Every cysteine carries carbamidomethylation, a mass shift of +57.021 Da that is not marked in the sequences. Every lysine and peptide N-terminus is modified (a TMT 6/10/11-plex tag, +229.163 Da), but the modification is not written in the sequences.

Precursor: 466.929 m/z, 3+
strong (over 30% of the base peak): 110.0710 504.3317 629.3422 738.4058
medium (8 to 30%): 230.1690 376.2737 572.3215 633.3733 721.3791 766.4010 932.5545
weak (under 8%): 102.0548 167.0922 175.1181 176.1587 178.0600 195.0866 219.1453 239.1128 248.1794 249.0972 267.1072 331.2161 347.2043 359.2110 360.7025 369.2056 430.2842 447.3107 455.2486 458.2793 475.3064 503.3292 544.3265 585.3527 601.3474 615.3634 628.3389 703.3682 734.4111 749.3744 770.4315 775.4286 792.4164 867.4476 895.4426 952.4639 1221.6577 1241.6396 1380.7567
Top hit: EVNGHEGAK, near certain
Mods: only the fixed ones; Formula: C54[13C]8H101N15[15N]2O19; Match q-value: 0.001; Protein: Coronin (NEMVEDRAFT_v1g12130, A7SAI2); Measured neutral mass: 1397.765 Da
What each peak is: 376.2737 y1, 447.3107 y2, 504.3317 y3, 633.3733 y4, 770.4315 y5, 359.2110 b1, 458.2793 b2, 572.3215 b3, 629.3422 b4, 766.4010 b5, 895.4426 b6, 952.4639 b7, 615.3634 y4-H2O, 749.3744 b5-NH3, 331.2161 a1, 430.2842 a2, 544.3265 a3, 601.3474 a4, 738.4058 a5, 867.4476 a6, 167.0922 GH-CO internal, 195.0866 GH internal, 239.1128 HE-CO internal, 249.0972 HE-H2O internal, 267.1072 HE internal, 102.0548 immonium E, 110.0710 immonium H, 230.1690 tag ion

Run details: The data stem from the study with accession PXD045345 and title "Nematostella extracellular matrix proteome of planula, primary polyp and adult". Species of origin: Nematostella vectensis. Peptides were generated by digestion with trypsin. The data come from Q Exactive.